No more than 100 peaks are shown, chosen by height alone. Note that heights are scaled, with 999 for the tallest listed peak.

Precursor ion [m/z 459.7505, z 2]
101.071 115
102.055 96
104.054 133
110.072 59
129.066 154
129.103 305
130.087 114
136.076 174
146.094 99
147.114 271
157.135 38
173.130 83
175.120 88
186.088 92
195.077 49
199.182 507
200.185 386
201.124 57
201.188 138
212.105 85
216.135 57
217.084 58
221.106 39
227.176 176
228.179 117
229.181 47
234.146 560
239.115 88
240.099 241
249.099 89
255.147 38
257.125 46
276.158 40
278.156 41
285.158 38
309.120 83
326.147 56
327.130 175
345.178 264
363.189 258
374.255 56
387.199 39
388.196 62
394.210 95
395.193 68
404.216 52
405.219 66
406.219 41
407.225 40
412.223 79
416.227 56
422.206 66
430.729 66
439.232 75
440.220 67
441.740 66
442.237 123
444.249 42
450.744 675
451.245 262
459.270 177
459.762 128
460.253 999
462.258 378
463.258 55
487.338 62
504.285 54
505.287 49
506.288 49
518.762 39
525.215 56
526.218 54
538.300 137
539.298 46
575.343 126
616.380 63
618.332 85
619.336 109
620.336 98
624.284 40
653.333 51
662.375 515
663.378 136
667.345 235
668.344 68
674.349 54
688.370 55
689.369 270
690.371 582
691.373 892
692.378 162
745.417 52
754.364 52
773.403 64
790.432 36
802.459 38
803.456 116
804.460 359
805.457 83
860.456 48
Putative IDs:
  QQSLVESK | near certain
Modifications: none
Monoisotopic mass: 917.4818 Da
Precursor error: +5.0 ppm
Explained intensity: 39%
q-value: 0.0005
Protein's organism: Acididesulfobacillus acetoxydans
Neutral mass: 917.486 Da
Assignments:
147.114	y1+
234.146	y2+
363.189	y3+
462.258	y4+
575.343	y5+
662.375	y6+
790.432	y7+
257.125	b2+
129.103	y1-H2O+
130.087	y1-NH3+
216.135	y2-H2O+
345.178	y3-H2O+
444.249	y4-H2O+
773.403	y7-NH3+
239.115	b2-H2O+
240.099	b2-NH3+
326.147	b3-H2O+
327.130	b3-NH3+
439.232	b4-H2O+
440.220	b4-NH3+
538.300	b5-H2O+
667.345	b6-H2O+
101.071	a1+
450.744	precursor-H2O++
102.055	immonium E
451.245	precursor-H2O++ iso1
463.258	y4+ iso1
663.378	y6+ iso1
668.344	b6-H2O+ iso1

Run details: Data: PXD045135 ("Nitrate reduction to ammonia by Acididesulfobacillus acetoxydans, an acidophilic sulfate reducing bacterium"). The sample was prepared from Acididesulfobacillus acetoxydans. Acididesulfobacillus acetoxydans, an acidophilic sulfate reducer, was grown with nitrate or sulfate as electron acceptor to find enzymes of dissimilatory nitrate reduction to ammonium. Comparative proteomics of four biological replicates per condition was performed. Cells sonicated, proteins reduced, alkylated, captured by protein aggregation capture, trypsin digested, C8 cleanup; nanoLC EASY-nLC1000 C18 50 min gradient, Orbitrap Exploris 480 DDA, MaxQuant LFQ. Sample conditions: strain: DSM 29876; material: cells; medium: anoxic basal medium with glycerol and yeast extract; time: mid-exponential phase; treatment: nitrate as electron acceptor (20 mM nitrate). Digestion: trypsin. The fragmentation method was HCD, and the measurements were made on Orbitrap Exploris 480.